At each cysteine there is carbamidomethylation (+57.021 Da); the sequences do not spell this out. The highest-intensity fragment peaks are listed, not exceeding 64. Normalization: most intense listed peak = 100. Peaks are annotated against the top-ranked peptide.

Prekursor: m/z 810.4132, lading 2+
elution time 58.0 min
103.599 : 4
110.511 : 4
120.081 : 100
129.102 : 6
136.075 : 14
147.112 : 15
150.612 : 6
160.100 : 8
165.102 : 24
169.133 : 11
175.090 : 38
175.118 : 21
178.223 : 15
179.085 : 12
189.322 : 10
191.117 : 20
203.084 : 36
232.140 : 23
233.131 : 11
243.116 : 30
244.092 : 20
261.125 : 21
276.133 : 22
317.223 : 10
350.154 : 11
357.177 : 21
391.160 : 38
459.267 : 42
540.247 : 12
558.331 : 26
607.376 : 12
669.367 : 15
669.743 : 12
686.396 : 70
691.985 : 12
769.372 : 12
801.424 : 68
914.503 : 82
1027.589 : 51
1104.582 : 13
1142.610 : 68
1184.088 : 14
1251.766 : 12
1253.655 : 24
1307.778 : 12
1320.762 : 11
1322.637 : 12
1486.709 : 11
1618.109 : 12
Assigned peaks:
mz,ion
175.118,y1+ +R
232.140,y2+ +G
459.267,y5+ +GGL
558.331,y6+ +V
686.396,y7+ +Q
801.424,y8+ +D
914.503,y9+ +L
1027.589,y10+ +L
1142.610,y11+ +D
203.084,b2+ +MA
350.154,b3+ +F
669.367,y7-NH3+
1253.655,y12-NH3+
175.090,a2+
244.092,internal-QD
276.133,internal-FQ
357.177,internal-QDL
391.160,internal-FQD
120.081,imm. F
Call: MAFQDLLDQVGGLGR
Match probability: 99%
Could also be: none in contention
Molecular formula: C70H114N20O22S
Monoisotopic mass: 1618.8137 Da
Precursor mass error: -1.2 ppm
Residues whose order the peaks leave open: M1-A2, G11-L13

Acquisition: Precursors were fragmented using HCD. The sample consists of synthetic peptides.